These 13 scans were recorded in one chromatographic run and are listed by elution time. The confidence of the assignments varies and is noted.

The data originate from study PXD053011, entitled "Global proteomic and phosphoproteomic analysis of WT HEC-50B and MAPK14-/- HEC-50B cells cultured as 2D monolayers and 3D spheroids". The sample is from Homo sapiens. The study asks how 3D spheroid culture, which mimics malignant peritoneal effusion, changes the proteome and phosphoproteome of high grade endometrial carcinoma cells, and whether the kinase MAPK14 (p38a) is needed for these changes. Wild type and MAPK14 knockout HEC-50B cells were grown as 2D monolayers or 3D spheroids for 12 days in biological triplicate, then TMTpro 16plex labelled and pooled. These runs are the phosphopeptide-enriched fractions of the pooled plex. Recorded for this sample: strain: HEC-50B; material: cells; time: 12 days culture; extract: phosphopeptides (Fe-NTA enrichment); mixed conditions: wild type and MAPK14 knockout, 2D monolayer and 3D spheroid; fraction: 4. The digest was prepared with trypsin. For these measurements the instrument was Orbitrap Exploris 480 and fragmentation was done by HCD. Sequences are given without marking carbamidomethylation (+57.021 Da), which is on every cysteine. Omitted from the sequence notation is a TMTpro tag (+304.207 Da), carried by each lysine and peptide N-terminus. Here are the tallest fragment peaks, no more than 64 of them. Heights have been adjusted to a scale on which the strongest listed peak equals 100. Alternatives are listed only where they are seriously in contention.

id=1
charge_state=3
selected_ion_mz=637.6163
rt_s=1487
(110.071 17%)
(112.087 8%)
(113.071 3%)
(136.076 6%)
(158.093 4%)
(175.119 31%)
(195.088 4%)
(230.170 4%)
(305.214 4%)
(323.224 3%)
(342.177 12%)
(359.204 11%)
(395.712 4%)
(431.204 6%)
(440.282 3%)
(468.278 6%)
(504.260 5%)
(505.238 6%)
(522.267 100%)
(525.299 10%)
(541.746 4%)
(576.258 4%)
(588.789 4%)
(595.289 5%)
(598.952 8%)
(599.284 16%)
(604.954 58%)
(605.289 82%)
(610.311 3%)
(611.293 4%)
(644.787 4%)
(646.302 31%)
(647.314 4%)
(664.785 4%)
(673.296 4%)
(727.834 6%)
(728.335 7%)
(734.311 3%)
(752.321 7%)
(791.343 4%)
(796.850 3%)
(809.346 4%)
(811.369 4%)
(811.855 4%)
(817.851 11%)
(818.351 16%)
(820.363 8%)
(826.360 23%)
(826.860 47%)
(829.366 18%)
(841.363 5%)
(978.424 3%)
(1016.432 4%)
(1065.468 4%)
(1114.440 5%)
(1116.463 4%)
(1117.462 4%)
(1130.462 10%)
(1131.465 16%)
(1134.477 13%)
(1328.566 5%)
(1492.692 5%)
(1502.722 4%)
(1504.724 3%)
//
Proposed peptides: {"YGHS[+79.9663]SSRDDYPSR": "98%"}
Share of listed intensity explained: 61%
Bond coverage: 7 of 12
Order taken from the database: H3-S4, S5-R7, P11-S12
Annotated peaks:
y1 175.119
y3 359.204
y4 522.267
y6 752.321
y9^2 541.746
b1 468.278
b2 525.299
y1-NH3 158.093
y3-NH3 342.177
y4-H2O 504.260
y4-NH3 505.238
y6-H2O 734.311
y8-NH3 978.424
y9-NH3 1065.468
y10-H3PO4^2 576.258
y11-H3PO4^2 644.787
y12-H3PO4^2 673.296
b8-H3PO4^2 588.789
b9-H3PO4^2 646.302
b10-H3PO4^2 727.834
a1 440.282
precursor-H3PO4^3 604.954
internal-GH 195.088
imm H 110.071
imm R-NH3 112.087
imm Y 136.076
tag ion 305.214
precursor-H3PO4^3 iso1 605.289
b10-H3PO4^2 iso1 728.335

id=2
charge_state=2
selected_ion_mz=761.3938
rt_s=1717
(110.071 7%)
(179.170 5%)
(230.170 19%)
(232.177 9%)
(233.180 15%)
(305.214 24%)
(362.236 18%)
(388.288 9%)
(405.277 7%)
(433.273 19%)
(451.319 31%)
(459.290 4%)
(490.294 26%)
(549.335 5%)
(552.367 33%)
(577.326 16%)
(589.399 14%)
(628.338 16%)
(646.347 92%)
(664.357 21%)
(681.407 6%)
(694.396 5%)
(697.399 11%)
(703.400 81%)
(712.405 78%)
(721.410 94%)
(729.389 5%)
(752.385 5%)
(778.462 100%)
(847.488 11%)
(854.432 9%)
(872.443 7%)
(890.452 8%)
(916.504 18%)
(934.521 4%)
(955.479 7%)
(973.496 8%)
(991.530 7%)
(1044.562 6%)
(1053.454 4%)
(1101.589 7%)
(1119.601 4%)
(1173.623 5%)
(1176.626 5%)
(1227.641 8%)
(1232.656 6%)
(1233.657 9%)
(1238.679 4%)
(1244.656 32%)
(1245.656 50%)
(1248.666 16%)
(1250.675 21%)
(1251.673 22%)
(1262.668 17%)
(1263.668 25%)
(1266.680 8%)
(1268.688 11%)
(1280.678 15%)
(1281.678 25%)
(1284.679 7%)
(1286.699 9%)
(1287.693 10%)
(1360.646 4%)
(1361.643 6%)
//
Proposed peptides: {"GAGSS[+79.9663]PETK": "99%"}
Share of listed intensity explained: 42%
Bond coverage: 8 of 8
Protein: Serine/arginine repetitive matrix protein 2 (SRRM2, Q9UQ35)
Order taken from the database: none
Annotated peaks:
y1 451.319
y2 552.367
y3 681.407
y4 778.462
b1 362.236
b2 433.273
b3 490.294
b4 577.326
y5-H3PO4 847.488
y6-H3PO4 934.521
y7-H3PO4 991.530
b5-H3PO4 646.347
b7-H3PO4 872.443
b8-H3PO4 973.496
b8-H2O 1053.454
a2 405.277
a4 549.335
precursor-H3PO4^2 712.405
precursor-H2O^2 752.385
tag ion 305.214

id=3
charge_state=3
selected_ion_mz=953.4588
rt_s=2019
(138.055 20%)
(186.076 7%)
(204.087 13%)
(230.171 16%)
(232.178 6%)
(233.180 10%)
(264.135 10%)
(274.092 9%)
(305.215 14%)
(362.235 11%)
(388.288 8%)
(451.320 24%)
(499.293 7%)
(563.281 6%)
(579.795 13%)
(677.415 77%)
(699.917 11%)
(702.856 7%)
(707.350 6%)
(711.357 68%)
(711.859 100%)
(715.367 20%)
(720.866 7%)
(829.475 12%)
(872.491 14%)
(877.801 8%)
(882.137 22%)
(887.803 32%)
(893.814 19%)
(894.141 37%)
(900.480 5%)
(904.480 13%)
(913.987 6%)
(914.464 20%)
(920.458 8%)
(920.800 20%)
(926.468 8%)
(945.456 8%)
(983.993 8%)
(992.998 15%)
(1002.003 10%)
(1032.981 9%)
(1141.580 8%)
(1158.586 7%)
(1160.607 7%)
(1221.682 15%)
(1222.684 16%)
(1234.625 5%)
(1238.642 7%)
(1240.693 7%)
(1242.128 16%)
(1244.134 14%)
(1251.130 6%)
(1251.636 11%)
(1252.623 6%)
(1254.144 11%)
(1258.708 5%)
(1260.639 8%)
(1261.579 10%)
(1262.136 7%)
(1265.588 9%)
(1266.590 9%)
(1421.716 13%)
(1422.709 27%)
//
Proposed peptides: {"GHTDTEGRPPS[+79.9663]PPPTST[+79.9663]PEK isolated at M+2": "35%", "GHTDTEGRPPS[+79.9663]PPPT[+79.9663]STPEK isolated at M+2": "25%", "GHTDTEGRPPS[+79.9663]PPPTS[+79.9663]TPEK isolated at M+2": "15%"}
Annotated peaks under the best match:
y1 451.320
y3 677.415
b1 362.235
b2 499.293
b4 715.367
b6 945.456
b8 1158.586
b8^2 579.795
y7-H2O^2 563.281
b11-H3PO4 1421.716
b11-H3PO4^2 711.357
tag ion 305.215
b11-H3PO4^2 iso1 711.859
b11-H3PO4 iso1 1422.709

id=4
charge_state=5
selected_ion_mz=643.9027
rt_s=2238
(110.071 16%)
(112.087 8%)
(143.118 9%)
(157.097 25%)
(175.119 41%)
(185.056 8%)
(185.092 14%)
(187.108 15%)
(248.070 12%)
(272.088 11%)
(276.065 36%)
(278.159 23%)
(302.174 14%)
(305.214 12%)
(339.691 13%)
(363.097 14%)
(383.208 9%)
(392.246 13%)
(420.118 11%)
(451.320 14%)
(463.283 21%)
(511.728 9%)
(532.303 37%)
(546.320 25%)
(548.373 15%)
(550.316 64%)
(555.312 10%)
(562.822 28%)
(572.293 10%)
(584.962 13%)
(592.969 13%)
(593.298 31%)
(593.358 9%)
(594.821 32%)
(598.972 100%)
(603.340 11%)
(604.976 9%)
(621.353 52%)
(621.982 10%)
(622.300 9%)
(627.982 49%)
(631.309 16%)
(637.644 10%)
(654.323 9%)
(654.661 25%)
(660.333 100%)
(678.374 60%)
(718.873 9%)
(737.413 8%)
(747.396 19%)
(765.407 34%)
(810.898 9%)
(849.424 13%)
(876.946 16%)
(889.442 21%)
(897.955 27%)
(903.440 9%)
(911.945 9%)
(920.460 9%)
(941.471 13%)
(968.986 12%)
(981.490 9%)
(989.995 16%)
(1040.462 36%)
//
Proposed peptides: {"SASAGSCDVPSPFNHRPGS[+79.9663]HLDSHRR": "95%"}
Share of listed intensity explained: 44%
Bond coverage: 9 of 25
Protein: Drebrin (DBN1, Q16643)
Order taken from the database: C7-D8, V9-D22, S23-R25
Annotated peaks:
y1 175.119
y4 555.312
y4^2 278.159
b1 392.246
b2 463.283
b3 550.316
b4 621.353
b5 678.374
b6 765.407
b8 1040.462
y6-H2O^2 383.208
y10-H3PO4^2 572.293
y12-H3PO4^2 718.873
y14-H3PO4^2 849.424
y15-H3PO4^2 897.955
y16-H3PO4^2 941.471
y17-H3PO4^2 989.995
b3-H2O 532.303
b4-H2O 603.340
b6-H2O 747.396
a4 593.358
a6 737.413
internal-SCD 363.097
internal-GSCD 420.118
imm H 110.071
imm R-NH3 112.087
tag ion 305.214

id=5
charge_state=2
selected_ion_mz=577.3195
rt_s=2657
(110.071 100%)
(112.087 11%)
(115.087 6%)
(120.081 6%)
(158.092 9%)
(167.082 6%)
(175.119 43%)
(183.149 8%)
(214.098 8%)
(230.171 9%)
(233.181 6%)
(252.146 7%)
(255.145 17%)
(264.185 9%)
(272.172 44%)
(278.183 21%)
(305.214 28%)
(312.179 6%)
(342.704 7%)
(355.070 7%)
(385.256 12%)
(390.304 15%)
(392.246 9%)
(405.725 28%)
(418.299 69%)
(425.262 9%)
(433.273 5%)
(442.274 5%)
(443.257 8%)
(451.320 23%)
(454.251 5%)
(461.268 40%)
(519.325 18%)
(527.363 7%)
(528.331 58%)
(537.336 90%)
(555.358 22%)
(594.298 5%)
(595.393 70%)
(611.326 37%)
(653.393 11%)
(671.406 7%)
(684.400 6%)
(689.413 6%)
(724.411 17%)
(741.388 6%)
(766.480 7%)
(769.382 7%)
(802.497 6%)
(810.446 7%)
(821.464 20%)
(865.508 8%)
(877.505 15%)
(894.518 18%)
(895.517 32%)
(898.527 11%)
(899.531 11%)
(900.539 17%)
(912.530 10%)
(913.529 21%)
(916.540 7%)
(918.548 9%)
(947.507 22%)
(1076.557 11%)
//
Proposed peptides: {"SS[+79.9663]PLLPR": "99%"}
Share of listed intensity explained: 30%
Bond coverage: 5 of 6
Order taken from the database: P3-L4
Annotated peaks:
y1 175.119
y2 272.172
y3 385.256
y5 595.393
b1 392.246
b4 769.382
y1-NH3 158.092
y2-NH3 255.145
b2-H3PO4 461.268
b4-H3PO4 671.406
a4 741.388
precursor-H3PO4^2 528.331
imm R-NH3 112.087
tag ion 305.214

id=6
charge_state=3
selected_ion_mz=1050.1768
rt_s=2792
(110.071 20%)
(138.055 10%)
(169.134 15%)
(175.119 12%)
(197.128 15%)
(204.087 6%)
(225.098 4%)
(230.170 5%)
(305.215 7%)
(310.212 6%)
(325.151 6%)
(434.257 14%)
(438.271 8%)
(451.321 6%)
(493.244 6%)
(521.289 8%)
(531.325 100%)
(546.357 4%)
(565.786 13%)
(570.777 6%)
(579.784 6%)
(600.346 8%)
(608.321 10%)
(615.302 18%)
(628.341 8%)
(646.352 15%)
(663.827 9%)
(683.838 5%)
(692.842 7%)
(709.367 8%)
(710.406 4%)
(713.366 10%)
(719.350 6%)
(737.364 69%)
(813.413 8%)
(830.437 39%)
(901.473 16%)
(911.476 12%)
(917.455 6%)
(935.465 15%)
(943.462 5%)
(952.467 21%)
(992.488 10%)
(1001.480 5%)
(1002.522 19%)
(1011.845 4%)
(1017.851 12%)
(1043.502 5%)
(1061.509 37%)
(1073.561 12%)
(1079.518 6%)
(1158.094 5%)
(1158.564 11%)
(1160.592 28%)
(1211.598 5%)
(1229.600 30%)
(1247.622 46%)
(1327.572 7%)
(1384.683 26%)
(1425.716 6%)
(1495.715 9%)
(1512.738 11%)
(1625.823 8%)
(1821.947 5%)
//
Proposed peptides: {"ESSEPTGSPAPVIQHS[+79.9663]SATAPSN[+0.9840]GLSVR": "90%"}
Share of listed intensity explained: 66%
Bond coverage: 16 of 27
Protein: Cyclic AMP-dependent transcription factor ATF-7 (ATF7, P17544)
Order taken from the database: P5-T6, P9-H15, P21-S22, G24-V27
Annotated peaks:
y1 175.119
y5 531.325
y6 646.352
y8 830.437
y9 901.473
y10 1002.522
y11 1073.561
y12 1160.592
b1 434.257
b2 521.289
b3 608.321
b4 737.364
b6 935.465
b7 992.488
b8 1079.518
b15^2 911.476
y6-H2O 628.341
y8-NH3 813.413
y14-H3PO4^2 683.838
b4-H2O 719.350
b6-H2O 917.455
b8-H2O 1061.509
b9-H2O 1158.564
b10-H2O 1229.600
b12-H2O 1425.716
a4 709.367
internal-PV-CO 169.134
internal-PV 197.128
internal-PVI 310.212
internal-PVIQ 438.271
imm H 110.071
tag ion 305.215

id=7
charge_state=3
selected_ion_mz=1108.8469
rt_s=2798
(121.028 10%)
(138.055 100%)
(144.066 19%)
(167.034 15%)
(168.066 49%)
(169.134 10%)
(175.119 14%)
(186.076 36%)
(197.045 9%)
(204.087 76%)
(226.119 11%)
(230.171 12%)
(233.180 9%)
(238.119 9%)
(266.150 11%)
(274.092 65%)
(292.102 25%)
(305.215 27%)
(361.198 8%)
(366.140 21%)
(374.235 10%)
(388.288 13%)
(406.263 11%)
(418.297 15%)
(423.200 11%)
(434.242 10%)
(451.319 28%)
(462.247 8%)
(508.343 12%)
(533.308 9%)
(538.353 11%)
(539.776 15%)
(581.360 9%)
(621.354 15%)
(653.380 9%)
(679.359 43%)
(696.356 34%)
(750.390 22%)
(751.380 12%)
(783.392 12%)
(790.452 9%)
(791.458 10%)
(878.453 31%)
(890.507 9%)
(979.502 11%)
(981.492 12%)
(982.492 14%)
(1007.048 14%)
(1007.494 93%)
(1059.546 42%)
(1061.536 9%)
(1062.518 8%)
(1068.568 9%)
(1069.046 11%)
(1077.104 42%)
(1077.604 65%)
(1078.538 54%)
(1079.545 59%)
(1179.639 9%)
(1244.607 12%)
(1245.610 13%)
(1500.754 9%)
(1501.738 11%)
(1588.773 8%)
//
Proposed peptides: {"TSADAQEPAS[+79.9663]PVVSPQQS[+79.9663]PPTSPHTWR isolated at M+2": "50%", "TSADAQEPASPVVS[+79.9663]PQQS[+79.9663]PPTSPHTWR isolated at M+2": "30%", "TSADAQEPAS[+79.9663]PVVS[+79.9663]PQQSPPTSPHTWR isolated at M+2": "15%"}
Protein: RalBP1-associated Eps domain-containing protein 1 (REPS1, Q96D71)
Annotated peaks under the best match:
y1 175.119
y2 361.198
y3 462.247
y5 696.356
y6 783.392
y8 981.492
y9 1078.538
y9^2 539.776
b1 406.263
b4 679.359
b5 750.390
b6 878.453
b7 1007.494
b10-H3PO4 1244.607
a7 979.502
internal-TSPH 423.200
tag ion 305.215
y8 iso1 982.492
y9 iso1 1079.545
b10-H3PO4 iso1 1245.610

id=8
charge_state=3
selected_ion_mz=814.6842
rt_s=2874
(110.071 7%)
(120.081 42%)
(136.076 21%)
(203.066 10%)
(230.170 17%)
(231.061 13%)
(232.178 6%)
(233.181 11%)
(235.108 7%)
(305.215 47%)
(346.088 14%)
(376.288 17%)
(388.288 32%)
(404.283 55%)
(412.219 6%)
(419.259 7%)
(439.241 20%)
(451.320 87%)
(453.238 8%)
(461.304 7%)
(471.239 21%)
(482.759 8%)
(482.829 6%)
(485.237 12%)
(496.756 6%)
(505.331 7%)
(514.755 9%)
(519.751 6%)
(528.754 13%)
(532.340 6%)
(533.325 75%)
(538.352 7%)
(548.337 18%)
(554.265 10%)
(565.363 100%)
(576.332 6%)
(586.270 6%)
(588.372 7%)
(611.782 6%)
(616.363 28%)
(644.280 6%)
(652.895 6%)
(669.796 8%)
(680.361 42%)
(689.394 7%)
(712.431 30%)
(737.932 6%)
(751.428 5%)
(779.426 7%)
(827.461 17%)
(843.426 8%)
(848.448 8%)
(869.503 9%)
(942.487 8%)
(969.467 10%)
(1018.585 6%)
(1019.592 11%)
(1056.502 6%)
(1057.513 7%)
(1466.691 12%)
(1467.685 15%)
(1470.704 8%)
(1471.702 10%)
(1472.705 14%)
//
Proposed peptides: {"VEM[+15.9949]YS[+79.9663]GSDDDDDFNK isolated at M+1": "95%", "VEM[+15.9949]YSGS[+79.9663]DDDDDFNK isolated at M+1": "5%"}
Share of listed intensity explained: 63%
Bond coverage: 10 of 14
Protein: Eukaryotic translation initiation factor 5B (EIF5B, O60841)
Order taken from the database: S5-D9
Annotated peaks under the best match:
y1 451.320
y2 565.363
y3 712.431
y4 827.461
y5 942.487
y6 1057.513
b1 404.283
b2 533.325
b3 680.361
b4 843.426
y2-NH3 548.337
b3-CH4SO 616.363
b4-CH4SO 779.426
b6-H3PO4 969.467
b7-H3PO4 1056.502
a1 376.288
a2 505.331
internal-SD 203.066
internal-DD 231.061
internal-DDD 346.088
imm F 120.081
imm Y 136.076
tag ion 305.215

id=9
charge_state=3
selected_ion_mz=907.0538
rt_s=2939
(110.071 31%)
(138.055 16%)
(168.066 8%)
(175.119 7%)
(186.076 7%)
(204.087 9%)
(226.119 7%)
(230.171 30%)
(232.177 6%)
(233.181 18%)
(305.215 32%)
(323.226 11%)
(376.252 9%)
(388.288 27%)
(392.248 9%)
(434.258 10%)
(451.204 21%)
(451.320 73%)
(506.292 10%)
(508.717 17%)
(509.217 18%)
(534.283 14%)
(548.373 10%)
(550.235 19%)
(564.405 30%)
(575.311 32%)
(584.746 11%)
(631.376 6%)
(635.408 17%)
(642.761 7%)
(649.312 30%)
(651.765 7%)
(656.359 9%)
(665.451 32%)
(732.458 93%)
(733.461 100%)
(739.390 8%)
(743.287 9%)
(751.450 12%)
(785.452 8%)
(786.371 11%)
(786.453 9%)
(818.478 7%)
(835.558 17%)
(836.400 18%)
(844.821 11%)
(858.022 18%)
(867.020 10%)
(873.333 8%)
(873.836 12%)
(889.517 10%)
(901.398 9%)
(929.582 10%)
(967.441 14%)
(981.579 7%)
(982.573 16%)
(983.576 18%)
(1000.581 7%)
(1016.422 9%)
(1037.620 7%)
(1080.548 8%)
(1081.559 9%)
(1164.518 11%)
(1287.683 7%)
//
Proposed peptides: {"GGDDHDDT[+79.9663]SDS[+79.9663]DSDGLTLK isolated at M+1": "45%", "GGDDHDDT[+79.9663]S[+79.9663]DSDSDGLTLK isolated at M+1": "40%", "GGDDHDDTS[+79.9663]DS[+79.9663]DSDGLTLK isolated at M+1": "5%"}
Protein: Death-inducer obliterator 1 (DIDO1, Q9BTC0)
Annotated peaks under the best match:
y1 451.320
y2 564.405
y3 665.451
y5 835.558
y7 1037.620
b3 534.283
b4 649.312
b5 786.371
b6 901.398
b6^2 451.204
b7 1016.422
b7^2 508.717
b8-H3PO4^2 550.235
a3 506.292
imm H 110.071
tag ion 305.215
b7^2 iso1 509.217

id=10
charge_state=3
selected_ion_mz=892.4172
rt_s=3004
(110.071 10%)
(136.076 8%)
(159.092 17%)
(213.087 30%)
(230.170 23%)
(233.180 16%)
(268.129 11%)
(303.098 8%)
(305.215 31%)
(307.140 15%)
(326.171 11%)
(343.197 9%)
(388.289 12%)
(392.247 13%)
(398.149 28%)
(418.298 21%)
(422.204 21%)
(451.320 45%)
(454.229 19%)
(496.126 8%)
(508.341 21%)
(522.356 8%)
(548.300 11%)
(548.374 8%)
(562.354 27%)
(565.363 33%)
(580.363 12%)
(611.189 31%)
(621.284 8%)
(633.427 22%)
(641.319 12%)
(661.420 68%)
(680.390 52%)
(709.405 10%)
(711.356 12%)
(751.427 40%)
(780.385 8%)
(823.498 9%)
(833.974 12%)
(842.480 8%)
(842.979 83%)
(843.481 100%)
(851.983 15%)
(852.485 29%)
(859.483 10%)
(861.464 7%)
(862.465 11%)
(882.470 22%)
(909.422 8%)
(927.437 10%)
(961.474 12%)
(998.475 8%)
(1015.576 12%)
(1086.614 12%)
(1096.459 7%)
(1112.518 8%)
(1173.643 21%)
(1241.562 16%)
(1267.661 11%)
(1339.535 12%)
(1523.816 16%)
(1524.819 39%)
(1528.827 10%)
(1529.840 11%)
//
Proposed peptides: {"SS[+79.9663]SYSEANEPDLQMAN[+0.9840]GGK isolated at M+1": "90%"}
Share of listed intensity explained: 30%
Bond coverage: 9 of 18
Protein: Disabled homolog 2-interacting protein (DAB2IP, Q5VWQ8)
Order taken from the database: S2-A7, N8-E9, P10-Q13
Annotated peaks:
y1 451.320
y2 508.341
y3 565.363
y4 680.390
y5 751.427
y6 882.470
b1 392.247
b7 1096.459
b9 1339.535
b3-H3PO4 548.300
b4-H3PO4 711.356
b6-H3PO4 927.437
b7-H3PO4 998.475
b8-H3PO4 1112.518
b9-H3PO4 1241.562
internal-PDL 326.171
internal-PDLQ 454.229
imm Y 136.076
tag ion 305.215

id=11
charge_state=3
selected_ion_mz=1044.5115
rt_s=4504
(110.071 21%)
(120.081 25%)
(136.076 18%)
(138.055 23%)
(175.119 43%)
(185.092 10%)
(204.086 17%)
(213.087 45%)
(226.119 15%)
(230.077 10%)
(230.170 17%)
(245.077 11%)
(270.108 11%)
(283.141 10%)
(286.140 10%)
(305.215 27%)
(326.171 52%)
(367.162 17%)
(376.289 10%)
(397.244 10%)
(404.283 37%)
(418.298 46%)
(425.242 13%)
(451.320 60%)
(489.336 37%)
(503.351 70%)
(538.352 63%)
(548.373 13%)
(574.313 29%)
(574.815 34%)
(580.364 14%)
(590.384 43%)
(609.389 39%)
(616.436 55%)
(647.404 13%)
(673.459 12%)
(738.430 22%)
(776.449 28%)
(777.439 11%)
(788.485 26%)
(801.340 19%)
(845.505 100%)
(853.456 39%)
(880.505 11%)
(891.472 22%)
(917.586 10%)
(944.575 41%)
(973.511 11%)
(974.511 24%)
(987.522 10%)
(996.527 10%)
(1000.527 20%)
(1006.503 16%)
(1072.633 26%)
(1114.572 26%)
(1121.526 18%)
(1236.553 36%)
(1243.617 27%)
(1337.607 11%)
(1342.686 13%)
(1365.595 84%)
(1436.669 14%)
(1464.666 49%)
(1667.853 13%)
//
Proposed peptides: {"LATGEDDDDEVPDLVENFDEASK": "99%"}
Share of listed intensity explained: 54%
Bond coverage: 20 of 22
Protein: Transcription factor BTF3 (BTF3, P20290)
Order taken from the database: P12-L14
Annotated peaks:
y1 451.320
y2 538.352
y3 609.389
y4 738.430
y5 853.456
y6 1000.527
y7 1114.572
y8 1243.617
y9 1342.686
y12 1667.853
b1 418.298
b2 489.336
b3 590.384
b4 647.404
b5 776.449
b6 891.472
b7 1006.503
b8 1121.526
b9 1236.553
b10 1365.595
b11 1464.666
a10 1337.607
a11 1436.669
internal-PD-CO 185.092
internal-PD 213.087
internal-ED 245.077
internal-EVP 326.171
internal-VPDL 425.242
imm F 120.081
tag ion 305.215

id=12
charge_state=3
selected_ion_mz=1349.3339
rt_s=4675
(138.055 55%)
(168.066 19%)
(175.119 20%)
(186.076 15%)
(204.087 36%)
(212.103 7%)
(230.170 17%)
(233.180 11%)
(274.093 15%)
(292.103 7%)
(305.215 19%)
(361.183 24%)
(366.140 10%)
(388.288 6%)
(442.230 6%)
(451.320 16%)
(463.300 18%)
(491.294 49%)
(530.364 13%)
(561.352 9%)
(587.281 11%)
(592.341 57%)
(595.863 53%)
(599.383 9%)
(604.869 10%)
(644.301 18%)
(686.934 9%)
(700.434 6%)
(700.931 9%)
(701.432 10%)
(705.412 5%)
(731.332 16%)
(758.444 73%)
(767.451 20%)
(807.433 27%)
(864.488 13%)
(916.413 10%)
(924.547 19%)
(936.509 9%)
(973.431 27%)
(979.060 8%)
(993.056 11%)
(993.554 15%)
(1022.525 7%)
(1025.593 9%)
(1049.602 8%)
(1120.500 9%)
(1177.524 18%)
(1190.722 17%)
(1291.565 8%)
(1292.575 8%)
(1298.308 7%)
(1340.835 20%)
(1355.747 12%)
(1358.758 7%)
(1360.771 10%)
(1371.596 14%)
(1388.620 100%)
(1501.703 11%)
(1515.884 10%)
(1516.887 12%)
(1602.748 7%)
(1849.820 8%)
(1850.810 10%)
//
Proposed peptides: {"WTPKS[+79.9663]PLDPDSGLLSCTLPNGFGGQSGPEGER isolated at M+1": "99%"}
Share of listed intensity explained: 68%
Bond coverage: 18 of 31
Protein: Sentrin-specific protease 3 (SENP3, Q9H4L4)
Order taken from the database: P3-K4, S5-D8, P9-L14, S15-C16, G24-Q25, P28-E29, G30-E31
Annotated peaks:
y1 175.119
y3 361.183
y5 587.281
y6 644.301
y7 731.332
y9 916.413
y10 973.431
y11 1120.500
y12 1177.524
y13 1291.565
y14 1388.620
y15 1501.703
y16 1602.748
y18 1849.820
b1 491.294
b2 592.341
b4^2 561.352
b8^2 807.433
y14-NH3 1371.596
b5-H3PO4 1190.722
b5-H3PO4^2 595.863
b7-H3PO4^2 700.931
b8-H3PO4 1515.884
b8-H3PO4^2 758.444
b10-H3PO4^2 864.488
b12-H3PO4^2 936.509
b13-H3PO4^2 993.056
b14-H3PO4^2 1049.602
a1 463.300
internal-PN 212.103
internal-PK 530.364
internal-PKS[+79.9663]PLD 1022.525
tag ion 305.215
b7-H3PO4^2 iso1 701.432
b13-H3PO4^2 iso1 993.554
y13 iso1 1292.575
b8-H3PO4 iso1 1516.887
y18 iso1 1850.810

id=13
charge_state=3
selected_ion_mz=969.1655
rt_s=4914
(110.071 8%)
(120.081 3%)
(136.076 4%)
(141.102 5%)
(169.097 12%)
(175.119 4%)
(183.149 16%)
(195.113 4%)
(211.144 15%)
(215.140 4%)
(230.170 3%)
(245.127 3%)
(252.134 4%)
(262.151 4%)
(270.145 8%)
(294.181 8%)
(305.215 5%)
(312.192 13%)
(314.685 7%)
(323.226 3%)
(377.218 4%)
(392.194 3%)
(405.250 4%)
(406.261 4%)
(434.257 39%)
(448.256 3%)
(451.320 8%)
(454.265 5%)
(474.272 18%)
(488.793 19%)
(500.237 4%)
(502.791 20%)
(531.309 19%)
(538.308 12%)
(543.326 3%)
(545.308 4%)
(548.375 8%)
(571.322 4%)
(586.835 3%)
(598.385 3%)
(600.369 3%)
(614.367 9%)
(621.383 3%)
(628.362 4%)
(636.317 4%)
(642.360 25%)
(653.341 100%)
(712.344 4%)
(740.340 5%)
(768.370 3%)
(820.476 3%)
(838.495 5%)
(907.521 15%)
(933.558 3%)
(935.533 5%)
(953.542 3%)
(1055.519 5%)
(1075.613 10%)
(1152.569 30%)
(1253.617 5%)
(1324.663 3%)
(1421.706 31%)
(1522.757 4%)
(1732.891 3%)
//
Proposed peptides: {"EPPPLS[+79.9663]PAPLTPATPSSLDPFFSR": "99%"}
Share of listed intensity explained: 67%
Bond coverage: 15 of 23
Protein: E3 ubiquitin-protein ligase HUWE1 (HUWE1, Q7Z6Z7)
Order taken from the database: P4-L5, S6-A8, P9-L10, S16-L18, P20-F22
Annotated peaks:
y1 175.119
y2 262.151
y5 653.341
y6 768.370
y9 1055.519
y10 1152.569
y11 1253.617
y12 1324.663
y13 1421.706
y14 1522.757
y16 1732.891
b1 434.257
b2 531.309
b3 628.362
b5 838.495
y2-NH3 245.127
y3-NH3 392.194
y5-NH3 636.317
b6-H3PO4 907.521
b8-H3PO4 1075.613
a1 406.261
a3 600.369
internal-PA-CO 141.102
internal-PA 169.097
internal-PL-CO 183.149
internal-PP 195.113
internal-PL 211.144
internal-LT 215.140
internal-TPA-H2O 252.134
internal-TPA 270.145
internal-PLT-H2O 294.181
internal-PLT 312.192
internal-PPPL 405.250
internal-PSSLD 500.237
imm F 120.081
tag ion 305.215